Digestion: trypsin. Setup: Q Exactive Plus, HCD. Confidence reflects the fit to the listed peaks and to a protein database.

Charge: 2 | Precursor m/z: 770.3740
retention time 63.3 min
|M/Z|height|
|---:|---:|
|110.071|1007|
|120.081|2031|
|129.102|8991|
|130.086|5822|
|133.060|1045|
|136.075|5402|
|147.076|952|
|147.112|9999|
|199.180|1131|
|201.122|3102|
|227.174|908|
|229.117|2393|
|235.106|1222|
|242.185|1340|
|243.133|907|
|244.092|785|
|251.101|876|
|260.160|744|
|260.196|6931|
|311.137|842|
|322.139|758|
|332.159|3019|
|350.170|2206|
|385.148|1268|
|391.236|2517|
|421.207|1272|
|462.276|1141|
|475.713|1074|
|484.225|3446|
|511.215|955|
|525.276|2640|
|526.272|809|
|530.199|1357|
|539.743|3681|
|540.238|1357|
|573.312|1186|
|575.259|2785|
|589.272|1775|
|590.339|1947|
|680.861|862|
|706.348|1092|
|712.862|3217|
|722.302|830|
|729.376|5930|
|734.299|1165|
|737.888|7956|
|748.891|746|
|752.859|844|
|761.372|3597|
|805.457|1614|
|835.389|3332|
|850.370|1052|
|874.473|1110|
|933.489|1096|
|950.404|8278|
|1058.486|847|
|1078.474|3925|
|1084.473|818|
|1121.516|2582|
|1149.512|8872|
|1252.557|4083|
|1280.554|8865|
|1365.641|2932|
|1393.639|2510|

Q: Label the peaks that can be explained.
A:
* 147.11 = y1
* 260.20 = y2
* 391.24 = y3
* 462.28 = y4
* 712.86 = y12(2+)
* 229.12 = b2
* 706.35 = b6
* 835.39 = b7
* 475.71 = b8(2+)
* 1078.47 = b9
* 539.74 = b9(2+)
* 1149.51 = b10
* 575.26 = b10(2+)
* 1280.55 = b11
* 1393.64 = b12
* 129.10 = y1-H2O
* 130.09 = y1-NH3
* 242.19 = y2-H2O
* 525.28 = b5-H2O
* 201.12 = a2
* 1121.52 = a10
* 1252.56 = a11
* 1365.64 = a12
* 761.37 = p-H2O(2+)
* 244.09 = internal N(+0.98)Q
* 251.10 = internal SY
* 136.08 = imm Y

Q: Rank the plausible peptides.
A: {"DLARSYEN(+0.98)QAMLK": "99%"}

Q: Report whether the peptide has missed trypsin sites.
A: Number missed: 1, directly after R4.

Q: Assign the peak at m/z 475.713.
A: The peak at m/z 475.713 is assigned to b8(2+), which represents the first 8 residues (DLARSYEN), charge 2+.

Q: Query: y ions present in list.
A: y1, y2, y3, y4 and y12.

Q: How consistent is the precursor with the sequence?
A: Against the calculated m/z of 770.3772, the error is -4.2 ppm.